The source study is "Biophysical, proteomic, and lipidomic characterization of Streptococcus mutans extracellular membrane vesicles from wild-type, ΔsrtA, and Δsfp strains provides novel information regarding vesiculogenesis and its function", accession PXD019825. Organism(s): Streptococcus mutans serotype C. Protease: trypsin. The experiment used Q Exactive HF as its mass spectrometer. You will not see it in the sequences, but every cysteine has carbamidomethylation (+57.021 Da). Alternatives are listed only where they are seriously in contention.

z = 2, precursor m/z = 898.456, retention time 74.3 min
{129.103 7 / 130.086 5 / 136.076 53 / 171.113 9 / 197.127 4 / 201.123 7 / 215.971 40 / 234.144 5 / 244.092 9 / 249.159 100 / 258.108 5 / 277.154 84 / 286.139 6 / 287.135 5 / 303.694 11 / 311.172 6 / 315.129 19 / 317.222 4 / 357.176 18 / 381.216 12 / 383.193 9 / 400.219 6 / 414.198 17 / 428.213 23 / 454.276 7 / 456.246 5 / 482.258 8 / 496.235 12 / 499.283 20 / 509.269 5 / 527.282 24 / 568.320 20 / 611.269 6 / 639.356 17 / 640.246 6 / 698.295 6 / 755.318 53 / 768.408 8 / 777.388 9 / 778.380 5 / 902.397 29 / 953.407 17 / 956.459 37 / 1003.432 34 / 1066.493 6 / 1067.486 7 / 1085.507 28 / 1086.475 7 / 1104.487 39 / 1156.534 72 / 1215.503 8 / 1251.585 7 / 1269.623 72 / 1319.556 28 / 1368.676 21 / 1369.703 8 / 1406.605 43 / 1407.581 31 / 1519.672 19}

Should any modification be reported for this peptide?
No, none.

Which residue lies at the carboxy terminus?
Residue: lysine (K).

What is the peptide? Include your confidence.
#1 LGADAVIAEGMEAGGHIGK: almost certain, 99%

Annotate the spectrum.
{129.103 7 [y1-H2O] / 130.086 5 [y1-NH3] / 136.076 53 [unassigned] / 171.113 9 [b2] / 197.127 4 [unassigned] / 201.123 7 [unassigned] / 215.971 40 [unassigned] / 234.144 5 [unassigned] / 244.092 9 [internal GAD] / 249.159 100 [unassigned] / 258.108 5 [internal ADA] / 277.154 84 [unassigned] / 286.139 6 [internal DAV] / 287.135 5 [unassigned] / 303.694 11 [unassigned] / 311.172 6 [unassigned] / 315.129 19 [internal GADA] / 317.222 4 [y3] / 357.176 18 [b4] / 381.216 12 [unassigned] / 383.193 9 [unassigned] / 400.219 6 [a5] / 414.198 17 [unassigned] / 428.213 23 [b5] / 454.276 7 [y4] / 456.246 5 [unassigned] / 482.258 8 [unassigned] / 496.235 12 [unassigned] / 499.283 20 [unassigned] / 509.269 5 [b6-H2O] / 527.282 24 [b6] / 568.320 20 [y6] / 611.269 6 [unassigned] / 639.356 17 [y7] / 640.246 6 [unassigned] / 698.295 6 [unassigned] / 755.318 53 [unassigned] / 768.408 8 [y8] / 777.388 9 [unassigned] / 778.380 5 [unassigned] / 902.397 29 [unassigned] / 953.407 17 [unassigned] / 956.459 37 [y10] / 1003.432 34 [unassigned] / 1066.493 6 [unassigned] / 1067.486 7 [y11-H2O] / 1085.507 28 [y11] / 1086.475 7 [unassigned] / 1104.487 39 [unassigned] / 1156.534 72 [y12] / 1215.503 8 [unassigned] / 1251.585 7 [unassigned] / 1269.623 72 [y13] / 1319.556 28 [unassigned] / 1368.676 21 [y14] / 1369.703 8 [unassigned] / 1406.605 43 [unassigned] / 1407.581 31 [unassigned] / 1519.672 19 [unassigned]}
Likely co-fragmented peptide: LYISSQTTFGSDDFSK/2 at m/z 898.42, with y2 234.144, b2 277.154, y3 381.216, y5 611.269, y6 698.295, y7 755.318, y9 1003.432, y10 1104.487, y13 1406.605